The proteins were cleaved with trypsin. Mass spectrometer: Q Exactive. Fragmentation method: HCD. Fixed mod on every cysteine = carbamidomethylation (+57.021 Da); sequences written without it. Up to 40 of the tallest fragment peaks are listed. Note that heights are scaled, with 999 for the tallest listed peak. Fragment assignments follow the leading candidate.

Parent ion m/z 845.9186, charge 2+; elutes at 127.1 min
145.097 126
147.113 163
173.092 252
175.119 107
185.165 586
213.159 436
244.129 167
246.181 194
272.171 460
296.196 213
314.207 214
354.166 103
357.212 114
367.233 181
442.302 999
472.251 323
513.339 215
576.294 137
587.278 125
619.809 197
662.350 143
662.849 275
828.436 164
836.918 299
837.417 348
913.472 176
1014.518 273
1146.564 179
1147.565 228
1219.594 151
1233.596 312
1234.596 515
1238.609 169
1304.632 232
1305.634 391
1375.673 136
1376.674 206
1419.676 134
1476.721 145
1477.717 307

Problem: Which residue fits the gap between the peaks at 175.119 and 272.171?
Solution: Delta = 97.052; match: proline (P) (residue mass 97.053).

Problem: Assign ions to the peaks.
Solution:
- y1, 175.119
- y2, 272.171
- y4, 472.251
- y5, 587.278
- y8, 913.472
- y9, 1014.518
- y10++, 576.294
- y11, 1238.609
- y11++, 619.809
- b3, 354.166
- b11, 1219.594
- b13, 1419.676
- precursor-H2O++, 836.918
- precursor-H2O++ 13C, 837.417

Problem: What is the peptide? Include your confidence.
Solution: [Gln->pyro-Glu]-QELVSHTNLVDAEPR
Probability correct: 90%